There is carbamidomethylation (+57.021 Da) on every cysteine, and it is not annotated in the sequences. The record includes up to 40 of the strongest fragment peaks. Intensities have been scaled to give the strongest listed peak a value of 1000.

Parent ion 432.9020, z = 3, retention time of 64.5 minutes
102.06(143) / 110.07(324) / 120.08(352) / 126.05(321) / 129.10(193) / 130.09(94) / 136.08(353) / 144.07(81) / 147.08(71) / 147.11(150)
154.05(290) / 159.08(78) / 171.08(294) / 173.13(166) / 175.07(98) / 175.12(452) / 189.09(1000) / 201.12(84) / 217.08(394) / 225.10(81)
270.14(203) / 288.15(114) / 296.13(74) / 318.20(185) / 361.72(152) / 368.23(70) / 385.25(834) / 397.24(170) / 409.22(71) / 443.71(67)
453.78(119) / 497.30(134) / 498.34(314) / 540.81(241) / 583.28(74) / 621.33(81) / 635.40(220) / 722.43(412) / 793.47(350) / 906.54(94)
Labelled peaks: 175.12 is y1, 385.25 is y3, 498.34 is y4, 635.40 is y5, 318.20 is y5^2+, 722.43 is y6, 361.72 is y6^2+, 793.47 is y7, 397.24 is y7^2+, 453.78 is y8^2+, 497.30 is y9^2+, 540.81 is y10^2+, 217.08 is b2, 368.23 is y3-17, 189.09 is a2, 147.08 is internal SS-28, 159.08 is internal AS, 173.13 is internal SL-28, 175.07 is internal SS, 201.12 is internal SL, 225.10 is internal SH, 270.14 is internal SSL-18, 288.15 is internal SSL, 296.13 is internal ASH, 409.22 is internal LASH, 102.06 is imm(E), 110.07 is imm(H)
Candidate peptides:
  SESSLASHIPIR - 99%
Mods: none
Precursor mass error: +0.6 ppm
Cleavages seen: 9 of 11
Protein match: 480-kDa ankyrinG (Ank3, W6PPR4)
Location: 2942-2953
Precursor neutral mass: 1295.684 Da
Stretches of unproven order: S1-E2, P10-I11

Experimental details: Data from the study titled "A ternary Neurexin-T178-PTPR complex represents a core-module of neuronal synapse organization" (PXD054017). Species in the dataset: Mus musculus and Rattus norvegicus. Conditions of this sample: material: brain membrane fraction; treatment: none (input membranes); method: Q Exactive HF-X, HCD top25. Enzymatic digestion was performed using trypsin. Fragmentation used: HCD.